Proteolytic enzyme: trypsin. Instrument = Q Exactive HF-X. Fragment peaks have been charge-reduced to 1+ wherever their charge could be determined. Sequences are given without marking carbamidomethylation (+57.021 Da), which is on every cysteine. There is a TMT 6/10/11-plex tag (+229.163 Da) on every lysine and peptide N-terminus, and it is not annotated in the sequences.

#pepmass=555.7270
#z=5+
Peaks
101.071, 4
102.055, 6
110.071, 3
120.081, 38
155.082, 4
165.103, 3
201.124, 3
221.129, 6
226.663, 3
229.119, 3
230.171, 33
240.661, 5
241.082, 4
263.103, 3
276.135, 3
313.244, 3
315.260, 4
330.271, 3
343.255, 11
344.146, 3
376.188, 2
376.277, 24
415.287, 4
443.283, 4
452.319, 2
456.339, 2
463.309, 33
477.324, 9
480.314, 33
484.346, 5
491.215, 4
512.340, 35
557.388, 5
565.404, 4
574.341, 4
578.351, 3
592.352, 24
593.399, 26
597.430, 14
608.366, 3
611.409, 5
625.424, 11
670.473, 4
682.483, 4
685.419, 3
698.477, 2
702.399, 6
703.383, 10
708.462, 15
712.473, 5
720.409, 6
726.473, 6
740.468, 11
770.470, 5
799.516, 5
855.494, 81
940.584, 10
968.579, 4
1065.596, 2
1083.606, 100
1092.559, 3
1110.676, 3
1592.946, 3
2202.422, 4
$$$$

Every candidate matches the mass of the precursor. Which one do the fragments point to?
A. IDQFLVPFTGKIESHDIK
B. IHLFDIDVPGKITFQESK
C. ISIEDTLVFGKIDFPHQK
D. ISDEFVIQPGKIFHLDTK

Answer: B
Matched b and y ion counts: 2 for A, 13 for B, 2 for C and 4 for D.

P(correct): 99%
What each peak is:
* 101.071 = Q immonium
* 102.055 = E immonium
* 110.071 = H immonium
* 120.081 = F immonium
* 155.082 = int. PG
* 201.124 = int. DI-CO
* 229.119 = int. DI
* 230.171 = cleaved tag
* 240.661 = b2++
* 263.103 = int. FD
* 276.135 = int. FQ
* 315.260 = a1+
* 343.255 = b1+
* 344.146 = int. DID
* 376.188 = int. LFD
* 376.277 = y1+
* 415.287 = int. GK
* 452.319 = a2+
* 463.309 = y2+
* 480.314 = b2+
* 491.215 = int. FDID
* 512.340 = int. PGK
* 565.404 = a3+
* 574.341 = y3-H2O+
* 592.352 = y3+
* 593.399 = b3+
* 611.409 = int. VPGK
* 625.424 = int. PGKI
* 702.399 = y4-H2O+
* 703.383 = y4-NH3+
* 712.473 = a4+
* 720.409 = y4+
* 726.473 = int. PGKIT
* 740.468 = b4+
* 855.494 = b5+
* 940.584 = a6+
* 968.579 = b6+
* 1065.596 = b7-H2O+
* 1083.606 = b7+
* 1592.946 = y10+